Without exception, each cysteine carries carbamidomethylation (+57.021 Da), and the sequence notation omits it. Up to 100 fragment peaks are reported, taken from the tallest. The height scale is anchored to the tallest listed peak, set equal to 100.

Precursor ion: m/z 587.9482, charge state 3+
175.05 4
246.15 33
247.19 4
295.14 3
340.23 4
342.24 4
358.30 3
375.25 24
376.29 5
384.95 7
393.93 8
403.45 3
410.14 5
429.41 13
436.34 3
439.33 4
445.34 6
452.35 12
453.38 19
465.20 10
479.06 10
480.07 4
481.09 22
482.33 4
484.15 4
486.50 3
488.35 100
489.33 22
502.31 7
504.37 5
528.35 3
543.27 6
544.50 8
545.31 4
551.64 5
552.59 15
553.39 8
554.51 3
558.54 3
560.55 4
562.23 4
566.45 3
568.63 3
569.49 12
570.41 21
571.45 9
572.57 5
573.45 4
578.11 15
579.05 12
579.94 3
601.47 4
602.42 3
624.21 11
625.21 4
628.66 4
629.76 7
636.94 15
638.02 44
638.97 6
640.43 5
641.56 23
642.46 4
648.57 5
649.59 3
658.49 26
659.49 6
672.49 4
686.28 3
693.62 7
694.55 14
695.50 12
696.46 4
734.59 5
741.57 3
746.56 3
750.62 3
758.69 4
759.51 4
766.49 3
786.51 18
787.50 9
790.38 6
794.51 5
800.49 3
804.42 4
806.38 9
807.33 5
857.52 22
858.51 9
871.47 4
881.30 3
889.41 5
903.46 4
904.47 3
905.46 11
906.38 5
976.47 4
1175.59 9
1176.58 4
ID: not identified

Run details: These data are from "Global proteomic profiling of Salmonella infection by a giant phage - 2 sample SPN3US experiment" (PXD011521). Peptides were generated by digestion with trypsin. Note that the instrument was LTQ Orbitrap Velos. The fragment scans are low resolution (about ±0.5 m/z).